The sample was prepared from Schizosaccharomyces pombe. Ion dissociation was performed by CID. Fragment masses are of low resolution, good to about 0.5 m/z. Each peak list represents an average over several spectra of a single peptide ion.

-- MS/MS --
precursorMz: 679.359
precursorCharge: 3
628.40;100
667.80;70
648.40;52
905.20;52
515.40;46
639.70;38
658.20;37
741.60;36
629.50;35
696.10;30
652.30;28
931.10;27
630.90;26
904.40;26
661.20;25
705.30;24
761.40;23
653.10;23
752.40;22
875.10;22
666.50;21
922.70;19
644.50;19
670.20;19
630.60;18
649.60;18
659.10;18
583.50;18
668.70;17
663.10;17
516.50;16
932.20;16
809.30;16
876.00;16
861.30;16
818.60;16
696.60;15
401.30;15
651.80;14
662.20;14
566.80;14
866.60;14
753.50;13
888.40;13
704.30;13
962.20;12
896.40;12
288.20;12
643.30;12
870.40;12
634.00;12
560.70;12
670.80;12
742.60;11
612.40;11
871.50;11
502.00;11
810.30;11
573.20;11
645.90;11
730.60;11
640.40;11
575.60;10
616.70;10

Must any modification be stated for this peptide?
Yes. Mods: oxidation on M11.

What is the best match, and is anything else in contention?
1) LDSAFHLSYNM[+15.9949]ILNLLR	99%

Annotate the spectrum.
y2 or a3: 288.20
y3: 401.30
y8++ or y12+++: 502.00
y4: 515.40
y4 iso1: 516.50
y9++: 583.50
y5: 628.40
y5 iso1: 629.50
b11++: 648.40
b12-H2O++: 696.10
y6: 741.60
y6 iso1: 742.60
b13++: 761.40
b14++: 818.60
y14++: 861.30
b15++: 875.10
y7: 888.40
y16++: 962.20

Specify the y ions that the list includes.
y3, y4, y5, y6, y7, y9, y14 and y16.

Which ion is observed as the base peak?
The signal at m/z 628.40 is annotated y5: the last 5 residues (LNLLR), charge 1+.

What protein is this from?
ATP-dependent RNA helicase mtr4 (mtr4, O14232), residues 627 to 643.